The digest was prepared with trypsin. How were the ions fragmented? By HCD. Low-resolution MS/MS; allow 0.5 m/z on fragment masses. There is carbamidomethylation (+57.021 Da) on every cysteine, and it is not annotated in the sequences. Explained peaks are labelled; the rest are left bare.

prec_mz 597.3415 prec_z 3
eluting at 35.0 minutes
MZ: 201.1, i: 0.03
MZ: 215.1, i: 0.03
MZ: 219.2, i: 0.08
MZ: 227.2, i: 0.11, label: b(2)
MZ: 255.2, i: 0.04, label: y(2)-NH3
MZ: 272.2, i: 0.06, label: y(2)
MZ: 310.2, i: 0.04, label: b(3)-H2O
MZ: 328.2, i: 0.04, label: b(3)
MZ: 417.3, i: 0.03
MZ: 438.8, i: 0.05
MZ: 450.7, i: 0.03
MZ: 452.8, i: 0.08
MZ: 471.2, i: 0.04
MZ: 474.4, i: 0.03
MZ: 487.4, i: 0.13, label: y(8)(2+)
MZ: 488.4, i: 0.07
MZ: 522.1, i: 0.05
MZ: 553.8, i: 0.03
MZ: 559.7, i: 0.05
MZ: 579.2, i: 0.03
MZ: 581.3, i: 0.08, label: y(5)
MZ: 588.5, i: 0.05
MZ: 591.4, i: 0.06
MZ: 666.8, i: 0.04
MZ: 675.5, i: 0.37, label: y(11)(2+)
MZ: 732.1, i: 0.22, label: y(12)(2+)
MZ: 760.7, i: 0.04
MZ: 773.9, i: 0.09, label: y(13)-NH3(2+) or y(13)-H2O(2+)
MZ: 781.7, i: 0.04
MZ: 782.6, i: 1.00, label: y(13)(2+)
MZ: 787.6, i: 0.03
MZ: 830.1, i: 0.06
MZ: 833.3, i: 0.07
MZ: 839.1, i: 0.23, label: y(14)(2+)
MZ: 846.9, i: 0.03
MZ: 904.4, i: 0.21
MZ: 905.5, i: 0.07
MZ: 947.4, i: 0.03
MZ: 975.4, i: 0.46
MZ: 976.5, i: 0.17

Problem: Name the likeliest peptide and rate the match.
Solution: {"ILTICSEHRVPIVPR": "99%"}